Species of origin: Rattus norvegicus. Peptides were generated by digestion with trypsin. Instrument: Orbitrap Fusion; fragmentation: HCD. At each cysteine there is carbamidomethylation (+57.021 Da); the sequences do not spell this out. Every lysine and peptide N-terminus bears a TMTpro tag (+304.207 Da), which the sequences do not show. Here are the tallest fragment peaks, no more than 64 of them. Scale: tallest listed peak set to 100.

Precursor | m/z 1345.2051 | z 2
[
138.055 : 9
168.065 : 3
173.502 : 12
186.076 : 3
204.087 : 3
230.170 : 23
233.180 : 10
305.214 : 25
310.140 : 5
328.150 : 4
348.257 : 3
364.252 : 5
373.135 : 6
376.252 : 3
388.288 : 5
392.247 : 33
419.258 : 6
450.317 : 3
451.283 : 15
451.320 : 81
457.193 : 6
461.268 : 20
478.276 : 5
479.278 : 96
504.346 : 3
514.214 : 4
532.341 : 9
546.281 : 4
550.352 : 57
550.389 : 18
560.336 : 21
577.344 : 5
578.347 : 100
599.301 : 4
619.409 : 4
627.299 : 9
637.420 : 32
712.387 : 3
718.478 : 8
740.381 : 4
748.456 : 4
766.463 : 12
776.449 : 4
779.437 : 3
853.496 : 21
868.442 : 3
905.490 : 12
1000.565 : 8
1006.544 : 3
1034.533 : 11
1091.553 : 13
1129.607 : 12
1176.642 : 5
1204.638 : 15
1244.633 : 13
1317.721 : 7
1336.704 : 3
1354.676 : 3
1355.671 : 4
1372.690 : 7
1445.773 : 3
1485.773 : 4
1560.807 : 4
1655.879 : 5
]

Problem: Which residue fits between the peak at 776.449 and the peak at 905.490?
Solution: That is a gap of 129.041, so it matches glutamate (E) (residue mass 129.043).

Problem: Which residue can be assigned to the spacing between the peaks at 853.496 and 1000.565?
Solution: Gap of 147.069 observed, consistent with residue mass 147.068 for phenylalanine (F).

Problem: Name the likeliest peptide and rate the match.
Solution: SSVPTEEGLIQDEFSESVK (prob. 0.99)

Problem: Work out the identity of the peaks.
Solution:
  305.214 cleaved tag
  310.140 int PTE-H2O
  328.150 int PTE
  364.252 a1+
  373.135 int QDE
  392.247 b1+
  451.283 a2+
  451.320 y1+
  457.193 int PTEE
  461.268 b2-H2O+
  479.278 b2+
  514.214 int PTEEG
  550.352 a3+
  550.389 y2+
  560.336 b3-H2O+
  578.347 b3+
  619.409 y3-H2O+
  627.299 int PTEEGL
  637.420 y3+
  748.456 y4-H2O+
  766.463 y4+
  776.449 b5+
  853.496 y5+
  905.490 b6+
  1000.565 y6+
  1006.544 a7+
  1034.533 b7+
  1091.553 b8+
  1129.607 y7+
  1176.642 a9+
  1204.638 b9+
  1244.633 y8+
  1317.721 b10+
  1336.704 parent-NH3++
  1354.676 y9-H2O+
  1355.671 y9-NH3+
  1372.690 y9+
  1445.773 b11+
  1485.773 y10+
  1560.807 b12+
  1655.879 y12+

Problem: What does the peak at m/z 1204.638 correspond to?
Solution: It is b9+ at m/z 1204.638: the first 9 residues (SSVPTEEGL), charge 1+.

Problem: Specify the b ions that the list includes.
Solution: b1, b2, b3, b5, b6, b7, b8, b9, b10, b11 and b12.